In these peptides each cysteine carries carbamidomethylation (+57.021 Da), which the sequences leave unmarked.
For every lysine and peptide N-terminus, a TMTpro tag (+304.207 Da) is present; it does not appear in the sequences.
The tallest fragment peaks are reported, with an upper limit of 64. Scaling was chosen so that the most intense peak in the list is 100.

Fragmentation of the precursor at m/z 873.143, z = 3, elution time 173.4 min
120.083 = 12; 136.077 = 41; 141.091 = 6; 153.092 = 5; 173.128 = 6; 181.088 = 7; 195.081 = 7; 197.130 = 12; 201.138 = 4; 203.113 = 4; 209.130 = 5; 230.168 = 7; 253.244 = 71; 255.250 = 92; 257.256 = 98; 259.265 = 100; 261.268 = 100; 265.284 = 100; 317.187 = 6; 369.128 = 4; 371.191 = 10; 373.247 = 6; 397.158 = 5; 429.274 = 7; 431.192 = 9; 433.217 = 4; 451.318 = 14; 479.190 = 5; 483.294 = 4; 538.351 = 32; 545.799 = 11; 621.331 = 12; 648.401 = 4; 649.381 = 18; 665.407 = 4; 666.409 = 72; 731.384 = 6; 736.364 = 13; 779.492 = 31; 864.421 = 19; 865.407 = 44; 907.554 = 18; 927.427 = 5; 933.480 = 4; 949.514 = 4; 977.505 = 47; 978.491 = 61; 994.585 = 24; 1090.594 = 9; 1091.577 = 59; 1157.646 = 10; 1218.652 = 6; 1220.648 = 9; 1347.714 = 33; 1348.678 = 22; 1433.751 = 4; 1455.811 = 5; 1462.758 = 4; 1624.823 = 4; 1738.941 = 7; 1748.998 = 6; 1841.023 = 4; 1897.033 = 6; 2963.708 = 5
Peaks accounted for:
451.318  y1 +K
538.351  y2 +S
666.409  y3 +Q
779.492  y4 +I
907.554  y5 +Q
994.585  y6 +S
1157.646  y7 +Y
621.331  b3 +NMA
736.364  b4 +D
864.421  b5 +Q
977.505  b6 +I
1090.594  b7 +I
1218.652  b8 +Q
648.401  y3-18
649.381  y3-17
1091.577  y16-17^2+
949.514  a6
371.191  IQE internal
483.294  QIIQ internal
136.077  imm Y
First choice: NMADQIIQEIYSQIQSK, 99%
Mods: only the fixed ones
Chemical formula: C102[13C]14H191N25[15N]4O36S
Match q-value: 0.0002
Measured neutral mass: 2616.407 Da
Residues the ladder does not order: N1-A3, E9-I10

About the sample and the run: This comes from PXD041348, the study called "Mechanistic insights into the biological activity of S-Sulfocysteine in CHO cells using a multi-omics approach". Species sampled: Cricetulus griseus. Conditions of this sample: run type: fraction series; strain: CHO-K1 GS; material: cells; extract: tryptic peptides, high pH reversed-phase fraction; fraction: fraction 4. Protein cleavage by trypsin. The measurements were made on timsTOF Pro.